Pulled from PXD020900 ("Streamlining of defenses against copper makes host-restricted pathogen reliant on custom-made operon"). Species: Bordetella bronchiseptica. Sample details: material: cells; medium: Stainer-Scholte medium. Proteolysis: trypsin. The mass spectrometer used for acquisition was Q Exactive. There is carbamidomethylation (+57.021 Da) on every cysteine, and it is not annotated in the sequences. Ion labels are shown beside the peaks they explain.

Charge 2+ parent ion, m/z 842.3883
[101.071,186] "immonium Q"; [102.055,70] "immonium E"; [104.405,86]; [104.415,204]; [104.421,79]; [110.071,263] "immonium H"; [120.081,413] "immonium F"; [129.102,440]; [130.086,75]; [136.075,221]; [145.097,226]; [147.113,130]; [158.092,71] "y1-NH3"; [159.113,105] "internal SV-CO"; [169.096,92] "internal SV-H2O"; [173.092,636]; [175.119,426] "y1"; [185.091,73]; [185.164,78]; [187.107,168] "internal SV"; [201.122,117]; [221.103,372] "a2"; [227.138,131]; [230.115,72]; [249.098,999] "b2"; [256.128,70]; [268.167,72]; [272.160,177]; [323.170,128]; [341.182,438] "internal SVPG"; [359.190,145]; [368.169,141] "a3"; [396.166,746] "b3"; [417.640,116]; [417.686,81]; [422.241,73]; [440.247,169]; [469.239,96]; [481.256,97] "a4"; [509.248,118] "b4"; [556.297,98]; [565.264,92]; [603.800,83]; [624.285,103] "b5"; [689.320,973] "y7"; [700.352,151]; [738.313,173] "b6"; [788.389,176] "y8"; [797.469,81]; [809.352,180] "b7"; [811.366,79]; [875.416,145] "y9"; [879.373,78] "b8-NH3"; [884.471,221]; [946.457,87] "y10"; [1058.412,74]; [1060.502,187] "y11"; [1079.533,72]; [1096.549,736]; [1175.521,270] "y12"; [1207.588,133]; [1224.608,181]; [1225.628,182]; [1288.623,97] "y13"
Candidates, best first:
#1 (-17.03)-QHFIDNASVPGSSGER | high
Elemental formula: C71H106N22O26; Theoretical neutral mass: 1682.7649 Da; Precursor mass error: -1.7 ppm; Share of listed intensity explained: 55%; Bond coverage: 9 of 15; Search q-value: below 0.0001; Protein's organism: Bordetella bronchiseptica; Neutral mass: 1682.762 Da
Likely also present: TAVSVQPDLAGSPHFR [z=2] - 173.09 = b2, 272.16 = b3, 359.19 = b4, 556.30 = y4, 700.35 = y6, 884.47 = y8, 1096.55 = y10, 1224.61 = y11